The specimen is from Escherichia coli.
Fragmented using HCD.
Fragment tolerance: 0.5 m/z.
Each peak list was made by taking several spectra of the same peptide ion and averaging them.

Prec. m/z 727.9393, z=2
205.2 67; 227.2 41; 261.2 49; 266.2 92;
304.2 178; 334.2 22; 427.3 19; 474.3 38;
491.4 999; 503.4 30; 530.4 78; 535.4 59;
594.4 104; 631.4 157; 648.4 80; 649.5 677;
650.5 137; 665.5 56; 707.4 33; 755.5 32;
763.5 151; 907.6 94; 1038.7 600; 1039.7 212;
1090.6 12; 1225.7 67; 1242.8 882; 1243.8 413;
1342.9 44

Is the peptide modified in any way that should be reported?
Yes, specifically a heavy SILAC label on L12.

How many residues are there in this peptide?
Residue count: 13.

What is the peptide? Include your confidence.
{"IVGFLYLGTPQL[Label:13C(6)]K": "99%"}

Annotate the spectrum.
y2 266.2, y4-NH3 474.3, y4 491.4, b5 530.4, y6-H2O 631.4, y6 649.5, y6+i 650.5, a6 665.5, y8-H2O 907.6, y9 1038.7, y9+i 1039.7, y11-NH3 1225.7, y11 1242.8, y11+i 1243.8

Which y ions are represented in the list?
y2, y4, y6, y9 and y11.